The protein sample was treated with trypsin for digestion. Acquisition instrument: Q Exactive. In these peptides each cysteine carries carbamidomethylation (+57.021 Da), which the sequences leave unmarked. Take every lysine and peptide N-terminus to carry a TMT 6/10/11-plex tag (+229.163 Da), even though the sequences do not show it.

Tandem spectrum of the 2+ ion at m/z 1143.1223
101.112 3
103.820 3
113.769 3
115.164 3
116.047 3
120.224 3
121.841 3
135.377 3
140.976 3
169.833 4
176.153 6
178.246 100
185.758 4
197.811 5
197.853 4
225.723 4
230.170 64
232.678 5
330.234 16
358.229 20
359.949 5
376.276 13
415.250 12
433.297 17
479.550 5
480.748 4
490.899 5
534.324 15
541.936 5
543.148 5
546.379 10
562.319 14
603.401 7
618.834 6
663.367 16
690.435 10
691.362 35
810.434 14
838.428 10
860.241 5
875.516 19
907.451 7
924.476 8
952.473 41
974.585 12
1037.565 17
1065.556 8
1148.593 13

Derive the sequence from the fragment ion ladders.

The neutral mass calculated from the precursor m/z 1143.1223 and charge 2+ is 2284.230 Da.

Stepping through the y ions from the C-terminus, beginning from water plus a proton (19.018):
y1 376.276: +357.258 = K(+229.16)
y2 433.297: +57.021 = G
y3 546.379: +113.082 = L/I
y4 603.401: +57.022 = G
y5 690.435: +87.034 = S
y7 875.516: +185.081 = perhaps A + N, or G + Q (order unknown)
y8 974.585: +99.069 = V
MH+ - last y ion: 1310.65 = an unresolved gap

For the b series, read from the N-terminus and start from a proton (1.007):
b1 358.229: +357.222 = Q with the terminal +229.16
b2 415.250: +57.021 = G
b3 562.319: +147.069 = F
b4 691.362: +129.043 = E
b5 838.428: +147.066 = F
b6 952.473: +114.045 = N
b7 1065.556: +113.083 = L/I

Between the cleavages of b 1065.556 and y 974.585, by the precursor mass: 246.10 = perhaps M(+15.99) + V (order unknown)

Together the steps give QGFEFNL[246.10]V[185.081]SGLGK, with each open stretch written as its mass. Read L as L or I.

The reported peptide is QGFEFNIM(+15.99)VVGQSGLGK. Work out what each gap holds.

246.10 Da is M(+15.99)V, whose residues add up to 246.104.
185.081 Da is GQ, whose residues add up to 185.080.
Its calculated mass is 2284.229 Da, and the precursor gives 2284.230.

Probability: 99%
Assignments: 230.17 (whole tag), 330.23 (a(1)), 358.23 (b(1)), 376.28 (y(1)), 415.25 (b(2)), 433.30 (y(2)), 534.32 (a(3)), 546.38 (y(3)), 562.32 (b(3)), 603.40 (y(4)), 663.37 (a(4)), 690.44 (y(5)), 691.36 (b(4)), 810.43 (a(5)), 838.43 (b(5)), 875.52 (y(7)), 924.48 (a(6)), 952.47 (b(6)), 974.59 (y(8)), 1037.57 (a(7)), 1065.56 (b(7)), 1148.59 (b(8)-CH4SO)